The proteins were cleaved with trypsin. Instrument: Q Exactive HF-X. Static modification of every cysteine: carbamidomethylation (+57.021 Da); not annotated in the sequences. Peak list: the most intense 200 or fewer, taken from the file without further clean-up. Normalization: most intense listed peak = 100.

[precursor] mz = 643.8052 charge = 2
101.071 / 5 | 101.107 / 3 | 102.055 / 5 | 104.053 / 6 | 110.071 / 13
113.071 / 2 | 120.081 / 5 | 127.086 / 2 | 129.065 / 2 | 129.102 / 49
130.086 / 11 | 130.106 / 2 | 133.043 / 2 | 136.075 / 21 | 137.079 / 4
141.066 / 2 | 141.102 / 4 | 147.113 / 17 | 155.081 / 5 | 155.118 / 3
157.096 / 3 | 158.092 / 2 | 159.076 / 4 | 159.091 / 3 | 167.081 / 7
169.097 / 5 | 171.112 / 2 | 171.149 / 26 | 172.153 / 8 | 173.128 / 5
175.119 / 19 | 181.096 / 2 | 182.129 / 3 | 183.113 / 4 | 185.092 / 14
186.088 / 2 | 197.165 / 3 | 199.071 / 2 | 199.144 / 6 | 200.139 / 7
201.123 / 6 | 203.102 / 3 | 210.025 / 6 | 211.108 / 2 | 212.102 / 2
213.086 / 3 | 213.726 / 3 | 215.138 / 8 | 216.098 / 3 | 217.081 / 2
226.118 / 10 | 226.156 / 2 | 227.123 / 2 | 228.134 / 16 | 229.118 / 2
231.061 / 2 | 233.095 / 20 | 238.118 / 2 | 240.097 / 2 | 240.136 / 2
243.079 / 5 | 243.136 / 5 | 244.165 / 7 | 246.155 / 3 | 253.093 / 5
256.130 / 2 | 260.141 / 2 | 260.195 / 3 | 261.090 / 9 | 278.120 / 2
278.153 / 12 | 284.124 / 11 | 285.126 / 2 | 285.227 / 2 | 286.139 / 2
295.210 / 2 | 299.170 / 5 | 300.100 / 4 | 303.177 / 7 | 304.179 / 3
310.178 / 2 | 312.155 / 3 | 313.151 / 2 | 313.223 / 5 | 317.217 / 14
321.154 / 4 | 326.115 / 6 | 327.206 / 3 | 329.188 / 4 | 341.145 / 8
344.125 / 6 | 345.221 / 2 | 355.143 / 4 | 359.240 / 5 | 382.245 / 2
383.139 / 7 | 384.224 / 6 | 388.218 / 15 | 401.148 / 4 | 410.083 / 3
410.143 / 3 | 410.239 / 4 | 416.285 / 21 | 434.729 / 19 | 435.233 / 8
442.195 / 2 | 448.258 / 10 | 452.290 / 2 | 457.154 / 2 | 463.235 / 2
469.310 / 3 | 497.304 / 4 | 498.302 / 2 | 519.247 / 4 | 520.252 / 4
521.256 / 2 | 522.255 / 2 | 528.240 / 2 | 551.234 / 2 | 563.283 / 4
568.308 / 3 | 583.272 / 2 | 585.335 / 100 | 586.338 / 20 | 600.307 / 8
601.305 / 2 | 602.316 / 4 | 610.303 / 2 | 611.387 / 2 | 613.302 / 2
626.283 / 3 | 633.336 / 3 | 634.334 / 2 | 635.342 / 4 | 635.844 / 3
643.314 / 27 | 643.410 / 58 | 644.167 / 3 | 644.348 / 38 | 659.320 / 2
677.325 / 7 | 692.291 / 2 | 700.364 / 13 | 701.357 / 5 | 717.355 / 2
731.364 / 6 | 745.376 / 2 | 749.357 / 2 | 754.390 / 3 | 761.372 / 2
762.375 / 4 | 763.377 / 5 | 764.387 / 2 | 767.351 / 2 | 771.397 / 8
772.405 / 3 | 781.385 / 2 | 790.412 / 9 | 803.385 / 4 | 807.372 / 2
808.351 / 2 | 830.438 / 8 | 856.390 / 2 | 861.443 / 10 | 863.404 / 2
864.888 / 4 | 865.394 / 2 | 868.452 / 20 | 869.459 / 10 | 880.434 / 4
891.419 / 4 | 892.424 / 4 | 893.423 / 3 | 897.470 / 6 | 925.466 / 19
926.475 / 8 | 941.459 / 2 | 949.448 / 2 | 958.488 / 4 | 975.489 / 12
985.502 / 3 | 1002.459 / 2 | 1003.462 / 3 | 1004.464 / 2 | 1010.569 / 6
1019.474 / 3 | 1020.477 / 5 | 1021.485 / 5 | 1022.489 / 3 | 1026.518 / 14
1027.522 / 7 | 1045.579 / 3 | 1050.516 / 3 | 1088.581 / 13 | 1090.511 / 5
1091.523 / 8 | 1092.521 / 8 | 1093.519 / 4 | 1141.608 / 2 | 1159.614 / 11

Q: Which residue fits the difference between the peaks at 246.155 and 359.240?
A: gap=113.085; residue=leucine or isoleucine (L/I); residue mass=113.084

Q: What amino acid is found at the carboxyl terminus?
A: Arginine [R].

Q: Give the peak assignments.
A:
a1: 102.055
immonium M: 104.053
y1-NH3: 158.092
y1: 175.119
int(GPA): 226.118
int(GPA) isotope: 227.123
a2: 233.095
int(TGP-H2O): 238.118
b2-H2O: 243.079
y2: 246.155
int(TGP): 256.130
b2: 261.090
int(PAD): 284.124
int(PAD) isotope: 285.126
int(GPAD): 341.145
b3-H2O: 344.125
y3: 359.240
b4-H2O: 401.148
y8 2+: 434.729
y8 2+ isotope: 435.233
y9 2+: 463.235
y5-NH3: 568.308
y5: 585.335
y5 isotope: 586.338
y6: 700.364
y7: 771.397
y7 isotope: 772.405
y8: 868.452
y8 isotope: 869.459
y9: 925.466
y9 isotope: 926.475
y10: 1026.518
y10 isotope: 1027.522

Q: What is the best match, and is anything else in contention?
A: EMTGPADPEIAR (prob. 99%)

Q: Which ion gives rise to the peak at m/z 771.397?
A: m/z: 771.397 | Ion: y7 | Description: the last 7 residues (ADPEIAR), charge 1+

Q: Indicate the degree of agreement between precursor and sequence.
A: Against the calculated m/z of 643.8059, the error is -1.1 ppm.

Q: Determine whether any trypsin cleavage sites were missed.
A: None.

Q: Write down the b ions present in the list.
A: b2.